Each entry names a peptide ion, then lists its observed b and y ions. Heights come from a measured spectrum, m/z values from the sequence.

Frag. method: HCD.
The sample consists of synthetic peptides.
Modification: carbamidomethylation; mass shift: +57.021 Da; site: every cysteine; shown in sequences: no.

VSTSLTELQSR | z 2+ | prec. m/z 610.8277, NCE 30
175.119;4 (y1)
187.108;20 (b2)
262.151;12 (y2)
288.155;1 (b3)
367.196;3 (y6(2+))
375.187;4 (b4)
390.210;17 (y3)
423.738;4 (y7(2+))
467.254;2 (y8(2+))
488.271;3 (b5)
503.294;28 (y4)
517.777;4 (y9(2+))
561.293;1 (y10(2+))
589.319;1 (b6)
632.336;34 (y5)
718.362;1 (b7)
733.384;100 (y6)
831.446;1 (b8)
846.468;30 (y7)
933.500;36 (y8)
959.504;1 (b9)
1034.548;24 (y9)
1121.580;17 (y10)

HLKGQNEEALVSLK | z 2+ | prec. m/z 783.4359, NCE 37
147.113;41 (y1)
251.150;100 (b2)
260.197;19 (y2)
347.229;46 (y3)
446.297;18 (y4)
468.730;6 (b8(2+))
504.249;33 (b9(2+))
559.381;9 (y5)
560.791;10 (b10(2+))
564.325;6 (b5)
630.419;5 (y6)
658.364;10 (y12(2+))
807.411;7 (b7)
936.453;9 (b8)
1007.490;15 (b9)
1120.575;17 (b10)
1130.605;6 (y10)
1187.627;17 (y11)
1219.643;10 (b11)
1315.722;18 (y12)

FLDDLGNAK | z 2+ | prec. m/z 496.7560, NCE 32
147.113;3 (y1)
218.150;6 (y2)
261.160;16 (b2)
332.193;6 (y3)
376.187;3 (b3)
389.214;20 (y4)
423.222;1 (y8(2+))
491.214;2 (b4)
502.298;27 (y5)
617.325;18 (y6)
732.352;100 (y7)
845.436;24 (y8)

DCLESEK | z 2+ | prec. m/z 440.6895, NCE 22
147.113;8 (y1)
276.065;54 (b2)
276.155;3 (y2)
363.187;17 (y3)
383.176;15 (y6(2+))
389.149;7 (b3)
492.230;40 (y4)
518.192;3 (b4)
605.314;100 (y5)
765.345;2 (y6)